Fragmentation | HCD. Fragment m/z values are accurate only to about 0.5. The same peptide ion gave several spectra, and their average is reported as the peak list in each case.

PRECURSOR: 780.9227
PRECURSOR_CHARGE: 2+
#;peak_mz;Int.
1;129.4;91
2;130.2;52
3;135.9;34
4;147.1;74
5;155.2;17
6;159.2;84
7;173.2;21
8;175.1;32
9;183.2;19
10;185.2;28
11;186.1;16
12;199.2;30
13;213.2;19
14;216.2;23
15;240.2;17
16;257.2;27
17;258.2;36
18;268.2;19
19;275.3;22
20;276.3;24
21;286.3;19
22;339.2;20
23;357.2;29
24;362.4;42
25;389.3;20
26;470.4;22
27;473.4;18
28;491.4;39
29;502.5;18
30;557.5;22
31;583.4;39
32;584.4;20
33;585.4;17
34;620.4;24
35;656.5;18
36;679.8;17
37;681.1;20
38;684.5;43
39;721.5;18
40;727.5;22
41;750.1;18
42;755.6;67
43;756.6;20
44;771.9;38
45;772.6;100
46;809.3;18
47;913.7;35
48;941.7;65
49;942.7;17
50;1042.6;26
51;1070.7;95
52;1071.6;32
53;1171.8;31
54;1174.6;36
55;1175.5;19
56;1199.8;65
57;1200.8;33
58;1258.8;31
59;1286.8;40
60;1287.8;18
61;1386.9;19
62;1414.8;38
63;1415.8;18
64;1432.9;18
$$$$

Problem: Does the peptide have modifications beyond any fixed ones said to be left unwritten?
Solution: No, none to report.

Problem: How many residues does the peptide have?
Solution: A total of 13 residues.

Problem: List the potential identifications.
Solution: RLSLITAWEESQK (confidence 0.99)

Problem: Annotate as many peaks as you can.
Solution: [(147.1, "y1"), (159.2, "imm(W)"), (257.2, "y2-H2O"), (258.2, "y2-NH3"), (275.3, "y2"), (339.2, "b3-H2O"), (357.2, "b3"), (362.4, "y3"), (470.4, "b4"), (473.4, "y4-H2O"), (491.4, "y4"), (583.4, "b5"), (620.4, "y5"), (684.5, "b6"), (755.6, "b7"), (756.6, "b7 13C"), (771.9, "precursor-H2O++"), (941.7, "b8"), (942.7, "b8 13C"), (1070.7, "b9"), (1071.6, "b9 13C"), (1199.8, "b10"), (1200.8, "b10 13C"), (1286.8, "b11"), (1287.8, "b11 13C"), (1386.9, "y12-H2O or a12"), (1414.8, "b12"), (1415.8, "b12 13C")]

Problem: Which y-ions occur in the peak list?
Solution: y1, y2, y3, y4 and y5.

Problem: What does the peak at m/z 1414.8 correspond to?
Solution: Peak m/z 1414.8 -> b12: the first 12 residues (RLSLITAWEESQ), charge 1+.

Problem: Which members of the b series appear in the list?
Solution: b3, b4, b5, b6, b7, b8, b9, b10, b11 and b12.